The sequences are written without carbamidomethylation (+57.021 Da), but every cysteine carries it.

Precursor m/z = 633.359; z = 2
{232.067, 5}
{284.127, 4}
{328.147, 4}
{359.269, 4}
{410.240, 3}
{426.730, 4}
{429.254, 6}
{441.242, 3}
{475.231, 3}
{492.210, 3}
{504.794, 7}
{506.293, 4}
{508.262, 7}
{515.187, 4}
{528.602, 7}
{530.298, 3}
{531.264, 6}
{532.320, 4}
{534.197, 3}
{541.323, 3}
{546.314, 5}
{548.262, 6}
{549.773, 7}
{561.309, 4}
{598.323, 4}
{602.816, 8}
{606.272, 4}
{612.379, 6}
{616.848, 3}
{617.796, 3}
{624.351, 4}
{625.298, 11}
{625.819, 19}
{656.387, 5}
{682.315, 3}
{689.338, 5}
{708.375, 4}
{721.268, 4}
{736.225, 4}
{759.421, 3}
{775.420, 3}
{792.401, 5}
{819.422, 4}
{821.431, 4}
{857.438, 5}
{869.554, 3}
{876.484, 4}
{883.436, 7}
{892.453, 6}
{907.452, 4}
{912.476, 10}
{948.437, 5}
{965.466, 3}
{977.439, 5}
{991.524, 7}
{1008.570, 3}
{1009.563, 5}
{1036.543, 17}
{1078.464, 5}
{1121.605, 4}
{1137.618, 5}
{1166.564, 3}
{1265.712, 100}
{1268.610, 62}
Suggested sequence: KESYKVGDVLK 90%
Chemical formula: C57H96N14O18
Intensity explained: 29%
Cleavages seen: 3 of 10
Organism: Homo sapiens
Peak assignments: [(1265.712, "p"), (504.794, "y9++"), (612.379, "y6-H2O"), (1137.618, "y10"), (907.452, "b8"), (624.351, "p-H2O++"), (359.269, "y3"), (328.147, "b3-NH3"), (1008.570, "y9")]

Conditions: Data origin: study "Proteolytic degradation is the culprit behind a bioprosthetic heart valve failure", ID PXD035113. The sample was obtained from Homo sapiens. The peptides come from proteins digested with trypsin. The instrument in this experiment was maXis.